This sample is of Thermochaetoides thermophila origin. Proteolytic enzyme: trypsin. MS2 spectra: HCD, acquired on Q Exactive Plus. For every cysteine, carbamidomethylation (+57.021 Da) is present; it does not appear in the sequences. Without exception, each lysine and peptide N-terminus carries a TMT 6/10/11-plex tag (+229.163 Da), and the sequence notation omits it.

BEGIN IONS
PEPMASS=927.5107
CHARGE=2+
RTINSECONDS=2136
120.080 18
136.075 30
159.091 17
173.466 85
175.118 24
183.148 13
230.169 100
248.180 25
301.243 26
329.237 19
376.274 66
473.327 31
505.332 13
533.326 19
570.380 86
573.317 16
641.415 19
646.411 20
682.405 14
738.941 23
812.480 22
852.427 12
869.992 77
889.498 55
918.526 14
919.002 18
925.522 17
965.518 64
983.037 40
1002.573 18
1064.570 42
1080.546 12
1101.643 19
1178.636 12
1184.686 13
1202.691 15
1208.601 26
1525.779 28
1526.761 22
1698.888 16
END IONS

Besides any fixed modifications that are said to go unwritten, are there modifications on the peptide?
None to report.

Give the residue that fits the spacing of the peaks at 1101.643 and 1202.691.
The interval measures 101.048 and matches threonine (T), residue mass 101.048.

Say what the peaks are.
Imm-F 120.080, Imm-Y 136.075, Imm-W 159.091, y1+ 175.118, cleaved tag 230.169, a1+ 301.243, b1+ 329.237, a3+ 505.332, b3+ 533.326, b4+ 646.411, y6+ 852.427, b6+ 889.498, prec-NH3++ 919.002, y7+ 965.518, b7+ 1002.573, y8+ 1080.546, b8+ 1101.643, b9-H2O+ 1184.686, b9+ 1202.691, y9+ 1208.601, y12+ 1525.779

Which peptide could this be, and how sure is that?
VGFIQDIVTWYQR
Posterior probability: 0.99
Close rivals: none

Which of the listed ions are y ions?
y1, y6, y7, y8, y9 and y12.

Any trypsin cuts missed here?
It has none.